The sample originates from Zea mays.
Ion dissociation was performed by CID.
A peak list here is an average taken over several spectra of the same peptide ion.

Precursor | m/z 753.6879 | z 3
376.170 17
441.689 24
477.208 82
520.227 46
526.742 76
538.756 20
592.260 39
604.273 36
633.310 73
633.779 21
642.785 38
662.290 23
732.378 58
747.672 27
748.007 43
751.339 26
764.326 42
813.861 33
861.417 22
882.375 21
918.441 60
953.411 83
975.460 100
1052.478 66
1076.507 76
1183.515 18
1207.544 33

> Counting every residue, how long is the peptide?
The peptide has 20 residues.

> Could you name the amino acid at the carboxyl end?
Arginine, symbol R.

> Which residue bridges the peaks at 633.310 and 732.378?
For a gap of 99.068, the match is valine (V), with residue mass 99.068.

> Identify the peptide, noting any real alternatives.
1. RHNLDDMAVMTGGEVISEER (0.99)

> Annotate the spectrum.
975.460 is y(9), 953.411 is b(8), 477.208 is b(8)^2+, 1076.507 is y(10), 526.742 is b(9)^2+, 633.310 is y(5), 1052.478 is b(9), 918.441 is y(8), 732.378 is y(6), 520.227 is y(4), 748.007 is p-17^3+, 764.326 is b(14)^2+, 592.260 is b(10)^2+, 642.785 is b(11)^2+, 604.273 is y(11)^2+, 1207.544 is y(11), 813.861 is b(15)^2+, 747.672 is p-18^3+, 751.339 is b(6), 441.689 is b(7)^2+, 662.290 is b(12)-18^2+, 861.417 is y(7), 633.779 is b(11)-18^2+, 882.375 is b(7), 538.756 is y(10)^2+, 1183.515 is b(10), 376.170 is b(6)^2+

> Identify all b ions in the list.
b6, b7, b8, b9, b10, b11, b14 and b15.